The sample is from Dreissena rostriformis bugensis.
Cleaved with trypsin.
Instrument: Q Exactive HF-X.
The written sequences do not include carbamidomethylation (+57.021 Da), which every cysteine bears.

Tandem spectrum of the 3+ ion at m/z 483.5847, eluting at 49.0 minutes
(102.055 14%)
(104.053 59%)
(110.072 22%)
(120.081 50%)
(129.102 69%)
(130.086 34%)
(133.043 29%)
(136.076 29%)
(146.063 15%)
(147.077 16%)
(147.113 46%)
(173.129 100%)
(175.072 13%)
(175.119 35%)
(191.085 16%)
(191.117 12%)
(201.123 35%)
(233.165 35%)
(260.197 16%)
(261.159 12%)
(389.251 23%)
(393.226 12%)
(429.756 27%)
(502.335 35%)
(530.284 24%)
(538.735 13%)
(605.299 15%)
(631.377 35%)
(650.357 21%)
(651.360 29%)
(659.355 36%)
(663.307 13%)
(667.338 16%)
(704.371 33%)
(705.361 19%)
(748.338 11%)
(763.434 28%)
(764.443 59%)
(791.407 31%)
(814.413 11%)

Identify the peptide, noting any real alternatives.
MSEKDAREEILK
ID confidence: 99%

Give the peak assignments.
immonium E = 102.055 | immonium M = 104.053 | y1-H2O = 129.102 | y1-NH3 = 130.086 | y1 = 147.113 | a2 = 191.085 | y2 = 260.197 | y7++ = 429.756 | b9++ = 538.735 | y11++ = 659.355
Looks chimeric with: MSGECAFHHAFR (3+), giving y1 = 175.119 | y3 = 393.226 | y4 = 530.284 | y5 = 667.338 | y6 = 814.413